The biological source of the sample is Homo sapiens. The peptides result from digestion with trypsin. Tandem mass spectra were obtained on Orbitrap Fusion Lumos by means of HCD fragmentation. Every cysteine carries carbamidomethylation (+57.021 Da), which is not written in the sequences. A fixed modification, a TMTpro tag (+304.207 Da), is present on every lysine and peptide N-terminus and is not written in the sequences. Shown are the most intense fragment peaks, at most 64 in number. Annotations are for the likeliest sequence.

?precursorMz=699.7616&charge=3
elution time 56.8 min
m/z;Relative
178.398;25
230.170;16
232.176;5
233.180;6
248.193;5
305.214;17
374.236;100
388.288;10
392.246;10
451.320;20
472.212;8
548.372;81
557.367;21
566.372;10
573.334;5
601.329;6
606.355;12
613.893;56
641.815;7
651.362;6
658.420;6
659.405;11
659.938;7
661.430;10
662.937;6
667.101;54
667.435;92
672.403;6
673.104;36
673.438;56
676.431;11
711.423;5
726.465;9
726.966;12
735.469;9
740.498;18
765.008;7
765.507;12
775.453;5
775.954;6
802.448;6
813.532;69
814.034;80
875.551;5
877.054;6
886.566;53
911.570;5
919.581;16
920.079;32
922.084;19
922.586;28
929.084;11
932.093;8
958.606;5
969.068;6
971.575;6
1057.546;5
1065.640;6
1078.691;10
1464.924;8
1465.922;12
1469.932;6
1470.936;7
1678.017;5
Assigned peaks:
- y_1, 451.32
- y_2, 548.37
- y_3, 676.43
- y_5, 886.57
- y_6^2, 659.94
- y_8^2, 765.01
- y_9^2, 813.53
- b_1, 472.21
- b_5^2, 606.36
- b_7^2, 711.42
- b_8^2, 775.45
- y_3-18, 658.42
- y_3-17, 659.41
- b_5-98^2, 557.37
- b_8-98^2, 726.47
- precursor-98^3, 667.10
- PPLK internal, 740.50
- tag ion, 305.21
- precursor-98^3 isotope, 667.44
- b_8-98^2 isotope, 726.97
- y_8^2 isotope, 765.51
- b_8^2 isotope, 775.95
- y_9^2 isotope, 814.03
ID: S[Phospho]PPLKPIQPK
Estimated confidence: firm
Not ruled out: none in contention
Calculated mass: 2096.2580 Da | Backbone bonds with an ion: 7 of 9 | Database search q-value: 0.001 | Organism: Homo sapiens | Precursor neutral mass: 2096.263 Da